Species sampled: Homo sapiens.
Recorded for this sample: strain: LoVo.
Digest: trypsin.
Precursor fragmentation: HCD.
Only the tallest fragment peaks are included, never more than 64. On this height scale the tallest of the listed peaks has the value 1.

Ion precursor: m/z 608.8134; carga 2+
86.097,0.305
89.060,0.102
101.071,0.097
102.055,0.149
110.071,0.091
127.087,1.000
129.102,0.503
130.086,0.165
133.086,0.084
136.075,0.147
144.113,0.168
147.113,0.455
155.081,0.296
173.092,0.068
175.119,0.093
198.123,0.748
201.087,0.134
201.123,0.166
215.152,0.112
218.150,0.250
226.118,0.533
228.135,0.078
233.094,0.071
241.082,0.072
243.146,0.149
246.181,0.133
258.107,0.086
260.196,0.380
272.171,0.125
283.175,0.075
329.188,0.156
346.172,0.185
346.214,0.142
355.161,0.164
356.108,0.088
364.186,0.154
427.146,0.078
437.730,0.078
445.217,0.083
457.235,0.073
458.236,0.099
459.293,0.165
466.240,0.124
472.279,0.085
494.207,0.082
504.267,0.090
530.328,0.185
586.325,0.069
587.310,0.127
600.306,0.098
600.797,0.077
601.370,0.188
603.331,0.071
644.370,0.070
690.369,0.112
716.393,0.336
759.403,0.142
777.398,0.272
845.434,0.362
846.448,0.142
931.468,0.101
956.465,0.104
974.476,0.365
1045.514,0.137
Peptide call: (+43.01)-KAEEDAALQAK
Posterior probability: 0.99
PTMs: carbamylation on the N-terminus
Molecular formula: C50H85N15O20
Calculated monoisotopic mass: 1215.6095 Da
Cleavages seen: 9 of 10
Neutral mass: 1215.612 Da
Residues whose order the peaks leave open: L8-Q9
Labelled peaks: 226.12 -> b2-NH3, 129.10 -> y1-H2O, 147.11 -> y1, 974.48 -> y9, 845.43 -> y8, 716.39 -> y7, 86.10 -> immonium L/I, 218.15 -> y2, 601.37 -> y6, 530.33 -> y5, 144.11 -> a1, 201.12 -> y2-NH3, 130.09 -> y1-NH3, 459.29 -> y4, 355.16 -> b3-NH3, 102.06 -> immonium E, 243.15 -> b2, 1045.51 -> y10, 201.09 -> int. AE, 215.15 -> a2, 956.47 -> y9-H2O, 101.07 -> immonium Q, 258.11 -> int. DAA, 173.09 -> int. AE-CO